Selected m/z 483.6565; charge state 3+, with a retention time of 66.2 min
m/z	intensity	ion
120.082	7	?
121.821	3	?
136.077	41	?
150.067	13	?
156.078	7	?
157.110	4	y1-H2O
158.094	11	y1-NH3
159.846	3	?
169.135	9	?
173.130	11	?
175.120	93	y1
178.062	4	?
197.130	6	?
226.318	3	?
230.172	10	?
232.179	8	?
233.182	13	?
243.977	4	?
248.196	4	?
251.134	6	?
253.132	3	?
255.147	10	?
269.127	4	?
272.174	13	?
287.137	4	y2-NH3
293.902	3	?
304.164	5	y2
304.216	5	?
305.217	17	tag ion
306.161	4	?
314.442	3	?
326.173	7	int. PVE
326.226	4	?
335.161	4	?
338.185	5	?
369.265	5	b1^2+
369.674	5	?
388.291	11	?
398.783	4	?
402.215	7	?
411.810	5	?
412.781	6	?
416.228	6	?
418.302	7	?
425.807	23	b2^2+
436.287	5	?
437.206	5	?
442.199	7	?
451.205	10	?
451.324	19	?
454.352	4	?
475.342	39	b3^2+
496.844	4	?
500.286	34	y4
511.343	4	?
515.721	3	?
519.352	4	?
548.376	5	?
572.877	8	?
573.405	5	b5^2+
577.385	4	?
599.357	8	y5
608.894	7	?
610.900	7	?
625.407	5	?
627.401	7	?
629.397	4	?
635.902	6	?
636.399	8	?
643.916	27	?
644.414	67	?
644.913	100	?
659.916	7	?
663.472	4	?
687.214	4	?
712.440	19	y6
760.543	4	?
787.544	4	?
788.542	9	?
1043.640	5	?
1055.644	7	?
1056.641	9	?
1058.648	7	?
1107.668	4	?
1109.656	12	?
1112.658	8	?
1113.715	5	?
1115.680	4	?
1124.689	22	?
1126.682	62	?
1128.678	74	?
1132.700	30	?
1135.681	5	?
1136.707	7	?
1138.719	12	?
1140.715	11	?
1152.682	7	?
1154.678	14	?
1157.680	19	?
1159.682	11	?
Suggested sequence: (+304.21)-K(+304.21)LVPVER
Confidence: 90%
Modifications: a TMTpro tag on the N-terminus and a TMTpro tag on K1 | Chemical formula: C54[13C]14H119N13[15N]4O16 | Precursor mass error: +7.2 ppm | Explained intensity: 22% | Order taken from the database: P4-V5

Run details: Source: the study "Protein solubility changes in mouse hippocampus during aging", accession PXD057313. Sample: Mus musculus. The sample: run type: fraction series; material: hippocampus; fraction: 11. Enzymatic digestion was performed using trypsin. MS2 spectra: HCD, acquired on Orbitrap Exploris 480.